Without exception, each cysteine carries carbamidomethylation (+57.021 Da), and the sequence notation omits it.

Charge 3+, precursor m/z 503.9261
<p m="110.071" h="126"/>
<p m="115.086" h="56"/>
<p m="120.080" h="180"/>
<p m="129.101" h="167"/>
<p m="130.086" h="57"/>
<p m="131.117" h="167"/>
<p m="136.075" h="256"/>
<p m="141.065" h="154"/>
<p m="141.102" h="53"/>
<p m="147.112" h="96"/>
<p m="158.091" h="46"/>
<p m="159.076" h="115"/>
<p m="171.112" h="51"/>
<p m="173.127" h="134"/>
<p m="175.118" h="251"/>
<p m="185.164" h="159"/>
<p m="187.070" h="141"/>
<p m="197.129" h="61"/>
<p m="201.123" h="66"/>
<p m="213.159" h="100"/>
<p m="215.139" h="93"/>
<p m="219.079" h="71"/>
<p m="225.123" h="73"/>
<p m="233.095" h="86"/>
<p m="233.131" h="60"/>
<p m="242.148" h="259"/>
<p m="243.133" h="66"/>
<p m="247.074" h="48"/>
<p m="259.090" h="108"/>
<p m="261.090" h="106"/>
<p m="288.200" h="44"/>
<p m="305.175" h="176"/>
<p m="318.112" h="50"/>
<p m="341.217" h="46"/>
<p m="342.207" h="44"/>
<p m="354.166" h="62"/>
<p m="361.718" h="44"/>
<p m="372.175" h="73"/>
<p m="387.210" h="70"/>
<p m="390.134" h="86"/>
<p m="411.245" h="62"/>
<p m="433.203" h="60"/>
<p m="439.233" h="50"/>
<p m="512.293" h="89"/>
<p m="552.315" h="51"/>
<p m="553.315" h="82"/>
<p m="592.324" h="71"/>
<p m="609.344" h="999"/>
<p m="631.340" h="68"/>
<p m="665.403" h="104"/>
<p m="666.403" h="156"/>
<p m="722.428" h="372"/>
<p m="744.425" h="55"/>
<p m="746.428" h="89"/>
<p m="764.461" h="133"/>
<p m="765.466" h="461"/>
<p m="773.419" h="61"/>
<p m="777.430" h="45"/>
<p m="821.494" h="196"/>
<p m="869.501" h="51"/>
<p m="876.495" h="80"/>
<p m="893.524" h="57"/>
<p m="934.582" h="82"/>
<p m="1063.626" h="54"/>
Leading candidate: ADMEELVIPTHVR - 0.90
PTMs: none | Chemical formula: C65H108N18O21S | Calculated monoisotopic mass: 1508.7657 Da | Intensity explained: 41% | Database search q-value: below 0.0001 | Protein match: Left-right determination factor 1 (LEFTY1, O75610) | Species: Homo sapiens | Observed mass: 1508.756 Da
Explained peaks:
<p m="110.071" h="126"/> imm. H
<p m="115.086" h="56"/> n/a
<p m="120.080" h="180"/> n/a
<p m="129.101" h="167"/> n/a
<p m="130.086" h="57"/> n/a
<p m="131.117" h="167"/> n/a
<p m="136.075" h="256"/> n/a
<p m="141.065" h="154"/> n/a
<p m="141.102" h="53"/> n/a
<p m="147.112" h="96"/> n/a
<p m="158.091" h="46"/> y1-NH3
<p m="159.076" h="115"/> a2
<p m="171.112" h="51"/> n/a
<p m="173.127" h="134"/> n/a
<p m="175.118" h="251"/> y1
<p m="185.164" h="159"/> n/a
<p m="187.070" h="141"/> b2
<p m="197.129" h="61"/> n/a
<p m="201.123" h="66"/> n/a
<p m="213.159" h="100"/> n/a
<p m="215.139" h="93"/> n/a
<p m="219.079" h="71"/> n/a
<p m="225.123" h="73"/> n/a
<p m="233.095" h="86"/> n/a
<p m="233.131" h="60"/> n/a
<p m="242.148" h="259"/> n/a
<p m="243.133" h="66"/> n/a
<p m="247.074" h="48"/> n/a
<p m="259.090" h="108"/> n/a
<p m="261.090" h="106"/> n/a
<p m="288.200" h="44"/> n/a
<p m="305.175" h="176"/> y5++
<p m="318.112" h="50"/> b3
<p m="341.217" h="46"/> n/a
<p m="342.207" h="44"/> n/a
<p m="354.166" h="62"/> internal EEL-H2O
<p m="361.718" h="44"/> y6++
<p m="372.175" h="73"/> internal EEL
<p m="387.210" h="70"/> n/a
<p m="390.134" h="86"/> internal MEE
<p m="411.245" h="62"/> y3
<p m="433.203" h="60"/> n/a
<p m="439.233" h="50"/> n/a
<p m="512.293" h="89"/> y4
<p m="552.315" h="51"/> n/a
<p m="553.315" h="82"/> n/a
<p m="592.324" h="71"/> y5-NH3
<p m="609.344" h="999"/> y5
<p m="631.340" h="68"/> n/a
<p m="665.403" h="104"/> n/a
<p m="666.403" h="156"/> n/a
<p m="722.428" h="372"/> y6
<p m="744.425" h="55"/> n/a
<p m="746.428" h="89"/> n/a
<p m="764.461" h="133"/> n/a
<p m="765.466" h="461"/> n/a
<p m="773.419" h="61"/> n/a
<p m="777.430" h="45"/> n/a
<p m="821.494" h="196"/> y7
<p m="869.501" h="51"/> n/a
<p m="876.495" h="80"/> n/a
<p m="893.524" h="57"/> n/a
<p m="934.582" h="82"/> y8
<p m="1063.626" h="54"/> y9

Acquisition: The sample was sourced from Homo sapiens. The sample: material: integrin adhesion complexes from keratinocytes; time: 72 h culture; extract: DTBP-crosslinked integrin adhesion complex isolation, in-gel trypsin digestion. Protease: trypsin. For these measurements the instrument was Q Exactive HF.